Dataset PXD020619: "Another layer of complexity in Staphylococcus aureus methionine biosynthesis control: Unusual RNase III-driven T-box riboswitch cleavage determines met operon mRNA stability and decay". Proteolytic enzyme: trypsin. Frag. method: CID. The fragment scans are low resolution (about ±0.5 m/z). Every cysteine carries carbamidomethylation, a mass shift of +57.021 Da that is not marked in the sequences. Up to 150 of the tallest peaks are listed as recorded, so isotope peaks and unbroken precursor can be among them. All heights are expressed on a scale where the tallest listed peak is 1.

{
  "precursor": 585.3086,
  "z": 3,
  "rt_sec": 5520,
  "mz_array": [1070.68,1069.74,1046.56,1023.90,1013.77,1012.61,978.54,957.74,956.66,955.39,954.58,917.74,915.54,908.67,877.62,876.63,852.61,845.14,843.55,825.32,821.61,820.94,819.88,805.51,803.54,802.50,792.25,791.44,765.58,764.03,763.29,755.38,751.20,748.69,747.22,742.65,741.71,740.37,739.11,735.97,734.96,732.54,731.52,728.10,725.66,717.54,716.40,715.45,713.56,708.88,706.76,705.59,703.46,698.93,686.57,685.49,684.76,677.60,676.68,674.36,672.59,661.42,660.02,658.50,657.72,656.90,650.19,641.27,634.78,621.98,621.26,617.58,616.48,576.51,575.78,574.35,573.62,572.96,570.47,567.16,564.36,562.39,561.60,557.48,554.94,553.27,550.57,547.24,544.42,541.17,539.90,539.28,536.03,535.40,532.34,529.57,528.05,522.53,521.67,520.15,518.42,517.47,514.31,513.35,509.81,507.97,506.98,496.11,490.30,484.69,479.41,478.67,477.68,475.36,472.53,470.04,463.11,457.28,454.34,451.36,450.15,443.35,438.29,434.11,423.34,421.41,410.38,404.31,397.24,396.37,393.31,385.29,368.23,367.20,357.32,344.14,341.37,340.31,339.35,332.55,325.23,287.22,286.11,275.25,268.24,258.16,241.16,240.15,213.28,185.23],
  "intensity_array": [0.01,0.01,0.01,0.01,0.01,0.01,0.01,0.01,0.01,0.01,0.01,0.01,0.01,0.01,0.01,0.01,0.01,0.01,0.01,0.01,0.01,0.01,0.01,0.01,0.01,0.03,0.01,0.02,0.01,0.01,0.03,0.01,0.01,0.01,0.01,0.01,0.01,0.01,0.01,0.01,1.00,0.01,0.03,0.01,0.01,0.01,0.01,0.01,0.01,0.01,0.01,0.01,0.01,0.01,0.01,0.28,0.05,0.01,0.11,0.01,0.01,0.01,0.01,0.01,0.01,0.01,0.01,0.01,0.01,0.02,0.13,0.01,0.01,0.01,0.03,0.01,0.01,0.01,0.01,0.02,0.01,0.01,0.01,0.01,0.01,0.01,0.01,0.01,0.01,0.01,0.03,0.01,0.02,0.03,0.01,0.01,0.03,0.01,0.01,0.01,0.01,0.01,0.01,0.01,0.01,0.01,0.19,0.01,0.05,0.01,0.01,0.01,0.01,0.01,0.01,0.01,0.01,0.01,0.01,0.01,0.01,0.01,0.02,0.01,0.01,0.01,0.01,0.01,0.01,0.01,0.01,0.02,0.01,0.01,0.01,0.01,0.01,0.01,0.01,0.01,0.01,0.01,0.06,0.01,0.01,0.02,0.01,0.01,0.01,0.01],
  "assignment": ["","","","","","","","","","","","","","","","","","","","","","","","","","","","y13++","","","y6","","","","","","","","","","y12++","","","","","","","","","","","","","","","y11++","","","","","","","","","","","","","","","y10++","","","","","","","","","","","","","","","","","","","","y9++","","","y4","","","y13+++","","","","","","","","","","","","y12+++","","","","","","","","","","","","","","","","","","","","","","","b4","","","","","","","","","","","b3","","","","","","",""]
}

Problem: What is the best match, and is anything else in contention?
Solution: {"DGIVQYEGELDTLK[Label:13C(6)15N(2)]R[Label:13C(6)15N(4)]": "99%"}

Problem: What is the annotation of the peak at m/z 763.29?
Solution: You are looking at y6 at m/z 763.29, which corresponds to the last 6 residues (LDTLKR), charge 1+.

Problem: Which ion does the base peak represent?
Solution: That's y12++ at m/z 734.96, in other words the last 12 residues (VQYEGELDTLKR), charge 2+.